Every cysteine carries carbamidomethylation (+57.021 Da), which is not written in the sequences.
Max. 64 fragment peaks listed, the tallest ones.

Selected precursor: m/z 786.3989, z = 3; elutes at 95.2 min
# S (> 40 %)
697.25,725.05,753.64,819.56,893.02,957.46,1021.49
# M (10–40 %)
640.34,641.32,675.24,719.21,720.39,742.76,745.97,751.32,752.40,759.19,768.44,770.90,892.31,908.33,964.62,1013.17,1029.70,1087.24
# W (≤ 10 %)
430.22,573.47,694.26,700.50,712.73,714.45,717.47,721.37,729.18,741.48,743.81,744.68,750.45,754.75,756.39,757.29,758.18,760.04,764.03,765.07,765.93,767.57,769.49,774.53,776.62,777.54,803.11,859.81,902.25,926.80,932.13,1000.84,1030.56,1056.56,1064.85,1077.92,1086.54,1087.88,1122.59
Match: unknown
Precursor neutral mass: 2356.175 Da

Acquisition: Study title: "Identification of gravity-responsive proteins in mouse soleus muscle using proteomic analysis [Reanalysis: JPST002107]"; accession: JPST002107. Sampled organism(s): Mus musculus. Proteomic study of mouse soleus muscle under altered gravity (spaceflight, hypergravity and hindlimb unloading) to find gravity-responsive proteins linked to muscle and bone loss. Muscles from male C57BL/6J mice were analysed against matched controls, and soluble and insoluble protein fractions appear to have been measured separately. Digested with trypsin. Acquisition details: instrument LTQ Orbitrap Elite, fragmentation CID. MS2 resolution: low (0.5 m/z tolerance).